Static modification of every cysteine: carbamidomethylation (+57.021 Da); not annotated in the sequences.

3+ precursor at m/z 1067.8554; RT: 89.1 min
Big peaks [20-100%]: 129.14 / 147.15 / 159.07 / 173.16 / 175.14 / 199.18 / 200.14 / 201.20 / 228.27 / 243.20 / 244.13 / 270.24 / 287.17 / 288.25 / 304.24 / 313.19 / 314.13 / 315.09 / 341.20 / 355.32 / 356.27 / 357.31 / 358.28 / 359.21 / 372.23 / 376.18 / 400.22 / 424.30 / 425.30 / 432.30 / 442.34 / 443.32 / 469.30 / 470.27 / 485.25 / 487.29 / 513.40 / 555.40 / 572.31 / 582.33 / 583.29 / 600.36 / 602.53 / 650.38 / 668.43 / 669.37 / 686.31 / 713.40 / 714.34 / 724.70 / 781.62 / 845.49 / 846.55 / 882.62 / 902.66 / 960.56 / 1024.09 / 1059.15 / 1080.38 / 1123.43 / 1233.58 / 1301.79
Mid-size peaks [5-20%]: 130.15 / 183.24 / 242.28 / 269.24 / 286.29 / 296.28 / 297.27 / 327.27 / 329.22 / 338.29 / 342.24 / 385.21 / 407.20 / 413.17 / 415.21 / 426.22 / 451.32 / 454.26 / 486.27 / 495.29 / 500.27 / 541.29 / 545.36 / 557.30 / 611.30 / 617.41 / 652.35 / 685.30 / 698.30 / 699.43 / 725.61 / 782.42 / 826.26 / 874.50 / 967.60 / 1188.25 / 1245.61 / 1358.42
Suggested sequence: SLSAQLINEAQNELELSQGSEDNEGIKER (confidence 99%)
Mods: none
Elemental formula: C131H217N39O54
Monoisotopic mass: 3200.5433 Da
Error: +0.3 ppm
Share of listed intensity explained: 37%
Backbone bonds with an ion: 15 of 28
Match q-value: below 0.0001
Observed mass: 3200.544 Da
Order not fixed by the main ion series: S1-L2, S3-Q5, I7-N8, E9-Q11, N12-E13, L14-E15, L16-Q18, G19-E21, N23-E24
Assigned peaks: a2 173.16, y1 175.14, b2 201.20, y2-NH3 287.17, y2 304.24, b4-H2O 341.20, y3 432.30, b5-H2O 469.30, b5 487.29, y4 545.36, b6-H2O 582.33, b6 600.36, y5 602.53, y11²⁺ 617.41, b7 or y6-H2O 713.40, y14²⁺ 781.62, y7 845.49, y7 isotope 846.55, y16²⁺ 902.66, y8 960.56, y18²⁺ 1024.09, y21²⁺ 1188.25, y11 1233.58, y23²⁺ 1301.79, y24²⁺ 1358.42

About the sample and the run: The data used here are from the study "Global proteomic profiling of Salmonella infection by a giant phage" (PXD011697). Organism: Salmonella phage SPN3US. Conditions of this sample: material: cells; medium: M9CA medium with glucose. The digest was prepared with trypsin. Instrument used: Orbitrap Fusion Lumos. Fragment masses are of low resolution, good to about 0.5 m/z.